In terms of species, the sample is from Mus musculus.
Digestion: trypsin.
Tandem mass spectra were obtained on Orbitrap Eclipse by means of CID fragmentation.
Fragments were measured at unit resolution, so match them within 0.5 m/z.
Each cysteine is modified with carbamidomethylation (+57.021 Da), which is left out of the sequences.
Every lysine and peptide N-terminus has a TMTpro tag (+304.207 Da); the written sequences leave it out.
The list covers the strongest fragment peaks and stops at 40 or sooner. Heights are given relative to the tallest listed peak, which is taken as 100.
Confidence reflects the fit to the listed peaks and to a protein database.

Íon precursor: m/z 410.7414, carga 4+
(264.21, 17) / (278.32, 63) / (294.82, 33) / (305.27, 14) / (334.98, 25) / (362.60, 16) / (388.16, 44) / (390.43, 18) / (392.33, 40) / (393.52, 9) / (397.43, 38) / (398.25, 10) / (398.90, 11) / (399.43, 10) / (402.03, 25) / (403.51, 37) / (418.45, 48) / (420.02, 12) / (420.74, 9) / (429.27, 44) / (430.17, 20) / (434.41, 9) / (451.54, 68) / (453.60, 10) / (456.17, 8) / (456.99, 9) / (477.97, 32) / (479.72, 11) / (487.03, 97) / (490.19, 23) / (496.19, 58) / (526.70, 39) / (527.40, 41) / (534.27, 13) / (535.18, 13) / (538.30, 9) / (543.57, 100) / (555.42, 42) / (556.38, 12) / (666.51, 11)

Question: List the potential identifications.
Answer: LHIDGPDHK (near certain)

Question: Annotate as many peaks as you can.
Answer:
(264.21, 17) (?) / (278.32, 63) (b2 2+) / (294.82, 33) (?) / (305.27, 14) (?) / (334.98, 25) (b3 2+) / (362.60, 16) (?) / (388.16, 44) (?) / (390.43, 18) (a1) / (392.33, 40) (b4 2+) / (393.52, 9) (?) / (397.43, 38) (?) / (398.25, 10) (?) / (398.90, 11) (?) / (399.43, 10) (?) / (402.03, 25) (?) / (403.51, 37) (?) / (418.45, 48) (b1) / (420.02, 12) (?) / (420.74, 9) (?) / (429.27, 44) (y5 2+) / (430.17, 20) (?) / (434.41, 9) (y1-NH3) / (451.54, 68) (y1) / (453.60, 10) (?) / (456.17, 8) (?) / (456.99, 9) (?) / (477.97, 32) (?) / (479.72, 11) (?) / (487.03, 97) (y6 2+) / (490.19, 23) (?) / (496.19, 58) (?) / (526.70, 39) (?) / (527.40, 41) (?) / (534.27, 13) (?) / (535.18, 13) (?) / (538.30, 9) (?) / (543.57, 100) (y7 2+) / (555.42, 42) (b2) / (556.38, 12) (b2 13C) / (666.51, 11) (?)